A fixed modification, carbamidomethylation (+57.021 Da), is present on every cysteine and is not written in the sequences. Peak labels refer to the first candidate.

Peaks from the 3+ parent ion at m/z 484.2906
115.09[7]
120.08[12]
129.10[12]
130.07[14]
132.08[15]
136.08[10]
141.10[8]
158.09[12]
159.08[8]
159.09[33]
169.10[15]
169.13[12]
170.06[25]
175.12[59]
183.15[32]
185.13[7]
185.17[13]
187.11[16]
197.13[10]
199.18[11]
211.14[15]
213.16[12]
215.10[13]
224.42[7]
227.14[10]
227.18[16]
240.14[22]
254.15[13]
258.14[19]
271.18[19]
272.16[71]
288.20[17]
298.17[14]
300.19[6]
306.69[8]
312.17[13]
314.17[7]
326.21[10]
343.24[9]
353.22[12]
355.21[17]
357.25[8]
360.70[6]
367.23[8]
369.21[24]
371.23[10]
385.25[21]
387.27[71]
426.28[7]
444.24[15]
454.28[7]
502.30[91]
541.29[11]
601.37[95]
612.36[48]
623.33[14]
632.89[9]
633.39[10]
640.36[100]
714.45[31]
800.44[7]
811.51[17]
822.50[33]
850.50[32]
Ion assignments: {"y1 +R": 175.12, "y2 +L": 288.20, "y3 +V": 387.27, "y4 +D": 502.30, "y5 +V": 601.37, "y6 +L": 714.45, "y7 +P": 811.51, "y11(2+)": 632.89, "b3 +WTR": 444.24, "b4 +P": 541.29, "b5 +V": 640.36, "b6(2+) +P": 369.21, "b7 +L": 850.50, "y1-NH3": 158.09, "y2-NH3": 271.18, "b5-NH3": 623.33, "b5-NH3(2+)": 312.17, "b6-NH3(2+)": 360.70, "a5": 612.36, "a7": 822.50, "internal PV-CO": 169.13, "internal PL-CO": 183.15, "internal LV-CO": 185.17, "internal VD-CO": 187.11, "internal PV": 197.13, "internal PL": 211.14, "internal LV": 213.16, "internal VD": 215.10, "internal VDV": 314.17, "internal TRP": 355.21, "internal TRPV": 454.28, "Imm-W": 159.09, "y11(2+) isotope": 633.39}
Putative peptide: WTRPVPLVDVLR (very strong, 99%)
Modifications: none | Monoisotopic mass: 1449.8456 Da | Precursor mass error: +3.0 ppm | Bonds covered: 10 of 11 | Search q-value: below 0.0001 | Protein: histidine kinase (OGH68_26245, A0ABY6IC89) | Residues: 579-590 | Neutral mass: 1449.850 Da

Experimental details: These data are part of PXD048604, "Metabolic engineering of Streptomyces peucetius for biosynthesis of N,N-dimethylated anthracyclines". Sample origin: Streptomyces peucetius subsp. caesius. Digested with trypsin. Acquisition details: instrument Q Exactive HF, fragmentation HCD.